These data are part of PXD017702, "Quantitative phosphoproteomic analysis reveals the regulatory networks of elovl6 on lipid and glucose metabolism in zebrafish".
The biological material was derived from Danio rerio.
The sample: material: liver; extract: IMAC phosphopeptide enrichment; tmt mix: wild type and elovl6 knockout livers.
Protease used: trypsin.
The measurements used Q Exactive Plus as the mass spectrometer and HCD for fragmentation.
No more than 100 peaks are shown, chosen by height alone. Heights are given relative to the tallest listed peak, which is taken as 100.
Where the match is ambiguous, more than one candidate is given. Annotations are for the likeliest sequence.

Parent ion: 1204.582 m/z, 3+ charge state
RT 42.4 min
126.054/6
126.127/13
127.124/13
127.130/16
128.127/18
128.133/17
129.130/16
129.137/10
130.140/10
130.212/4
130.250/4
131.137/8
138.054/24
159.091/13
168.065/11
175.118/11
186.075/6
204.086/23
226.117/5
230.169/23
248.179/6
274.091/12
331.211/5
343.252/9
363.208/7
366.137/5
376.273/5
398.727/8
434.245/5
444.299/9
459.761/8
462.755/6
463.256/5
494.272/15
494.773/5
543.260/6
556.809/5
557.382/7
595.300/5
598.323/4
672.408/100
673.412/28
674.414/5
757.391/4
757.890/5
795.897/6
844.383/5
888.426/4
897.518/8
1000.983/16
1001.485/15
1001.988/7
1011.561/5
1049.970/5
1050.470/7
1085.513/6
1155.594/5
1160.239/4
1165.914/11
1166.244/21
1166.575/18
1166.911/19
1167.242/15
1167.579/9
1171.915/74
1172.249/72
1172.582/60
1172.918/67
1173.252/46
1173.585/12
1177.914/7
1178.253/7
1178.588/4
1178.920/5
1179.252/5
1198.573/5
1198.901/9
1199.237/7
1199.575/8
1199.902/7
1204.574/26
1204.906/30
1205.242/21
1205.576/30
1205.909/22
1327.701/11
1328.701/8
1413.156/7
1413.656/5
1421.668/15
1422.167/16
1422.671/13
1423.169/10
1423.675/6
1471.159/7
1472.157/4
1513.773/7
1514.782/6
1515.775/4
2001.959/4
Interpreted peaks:
672.41	b4
1171.92	prec-H3PO4(3+)
1172.25	prec-H3PO4(3+) iso1
1172.92	prec-H3PO4(3+) iso3
1172.58	prec-H3PO4(3+) iso2
1205.58	prec(3+) iso3
1204.91	prec(3+) iso1
673.41	b4 iso1
1204.57	prec(3+)
230.17	tag ion
1205.24	prec(3+) iso2
128.13	tag reporter
128.13	tag reporter
129.13	tag reporter
1000.98	y16-H3PO4(2+)
127.13	tag reporter
1422.17	y23-H3PO4(2+) iso1
494.27	y6-H3PO4(2+)
1001.49	y16-H3PO4(2+) iso1
1421.67	y23-H3PO4(2+)
126.13	tag reporter
1422.67	y23-H3PO4(2+) iso2
127.12	tag reporter
159.09	imm W
175.12	y1
1327.70	b10
1423.17	y23-H3PO4(2+) iso3
129.14	tag reporter
130.14	tag reporter
1198.90	prec-H2O(3+) iso1
343.25	b1
444.30	b2
1328.70	b10 iso1
897.52	b6
131.14	tag reporter
1199.58	prec-H2O(3+) iso3
459.76	y5(2+)
1513.77	b11
1199.24	prec-H2O(3+) iso2
1050.47	y16(2+) iso1
557.38	b3
1001.99	y16-H3PO4(2+) iso2
543.26	y6(2+)
1514.78	b11 iso1
1085.51	y6
226.12	int PQ
1049.97	y16(2+)
494.77	y6-H3PO4(2+) iso1
1011.56	b7
674.41	b4 iso2
844.38	y12(2+)
1198.57	prec-H2O(3+)
595.30	y8-H3PO4(2+)
331.21	y3(2+)
1515.78	b11 iso2
888.43	y14-H3PO4(2+)
Shortlist:
* [TMT6plex]-LTLDPQNTTNWPQGEGELTSDS[Phospho]QEK[TMT6plex]ER: very strong, 99%
Chemical formula: C144[13C]8H242N39[15N]2O58P
Monoisotopic mass: 3610.7194 Da
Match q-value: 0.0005
Order not fixed by the main ion series: P5-Q6, T8-N10, P12-E15, G16-D21, Q23-E24, K25-E26